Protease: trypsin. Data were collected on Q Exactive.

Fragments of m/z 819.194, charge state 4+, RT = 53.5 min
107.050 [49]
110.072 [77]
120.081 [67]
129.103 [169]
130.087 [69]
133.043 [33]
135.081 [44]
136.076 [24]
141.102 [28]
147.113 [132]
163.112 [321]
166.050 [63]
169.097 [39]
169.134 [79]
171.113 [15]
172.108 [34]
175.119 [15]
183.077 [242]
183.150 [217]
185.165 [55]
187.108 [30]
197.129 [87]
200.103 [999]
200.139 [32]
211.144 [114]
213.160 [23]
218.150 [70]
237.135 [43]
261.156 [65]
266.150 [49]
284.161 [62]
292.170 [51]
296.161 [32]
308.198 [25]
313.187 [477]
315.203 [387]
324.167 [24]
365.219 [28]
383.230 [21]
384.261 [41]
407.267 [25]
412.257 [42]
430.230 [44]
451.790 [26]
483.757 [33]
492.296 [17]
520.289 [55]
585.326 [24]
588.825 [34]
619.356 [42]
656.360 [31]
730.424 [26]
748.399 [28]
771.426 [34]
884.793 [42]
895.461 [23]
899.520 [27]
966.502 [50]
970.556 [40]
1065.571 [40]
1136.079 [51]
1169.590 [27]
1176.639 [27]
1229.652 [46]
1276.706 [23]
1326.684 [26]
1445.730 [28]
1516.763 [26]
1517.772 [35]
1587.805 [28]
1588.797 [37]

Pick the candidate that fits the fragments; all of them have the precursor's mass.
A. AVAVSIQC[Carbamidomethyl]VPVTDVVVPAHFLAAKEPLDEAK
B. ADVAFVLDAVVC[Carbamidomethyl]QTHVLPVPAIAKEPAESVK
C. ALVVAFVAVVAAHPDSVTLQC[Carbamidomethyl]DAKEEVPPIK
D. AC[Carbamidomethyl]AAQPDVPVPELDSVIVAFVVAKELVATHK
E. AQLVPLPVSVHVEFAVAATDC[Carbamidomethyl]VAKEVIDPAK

AQLVPLPVSVHVEFAVAATDC[Carbamidomethyl]VAKEVIDPAK, choice E.

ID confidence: 99%
Matched peaks: 110.072 [Imm-H] | 120.081 [Imm-F] | 129.103 [y(1)-H2O] | 130.087 [y(1)-NH3] | 133.043 [Imm-C(cam)] | 141.102 [int(PA-CO)] | 147.113 [y(1)] | 169.097 [int(PA)] | 169.134 [int(VP-CO)] | 171.113 [int(AV)] | 172.108 [a(2)] | 183.077 [b(2)-NH3] | 183.150 [int(PL-CO)] | 185.165 [int(LV-CO)] | 187.108 [int(VS)] | 197.129 [int(VP)] | 200.103 [b(2)] | 200.139 [y(2)-H2O] | 211.144 [int(PL)] | 213.160 [int(LV)] | 218.150 [y(2)] | 237.135 [int(VH)] | 266.150 [int(PVS-H2O)] | 284.161 [int(PVS)] | 296.161 [b(3)-NH3] | 308.198 [int(PLP)] | 313.187 [b(3)] | 315.203 [y(3)] | 324.167 [int(SVH)] | 383.230 [int(PVSV)] | 384.261 [a(4)] | 407.267 [int(VPLP)] | 412.257 [b(4)] | 430.230 [y(4)] | 520.289 [int(PVSVH)] | 619.356 [int(PVSVHV)] | 771.426 [y(7)] | 884.793 [y(25)+++] | 899.520 [y(8)] | 970.556 [y(9)] | 1229.652 [y(11)] | 1326.684 [y(25)++] | 1445.730 [y(13)] | 1516.763 [y(14)] | 1517.772 [y(14) isotope] | 1587.805 [y(15)] | 1588.797 [y(15) isotope]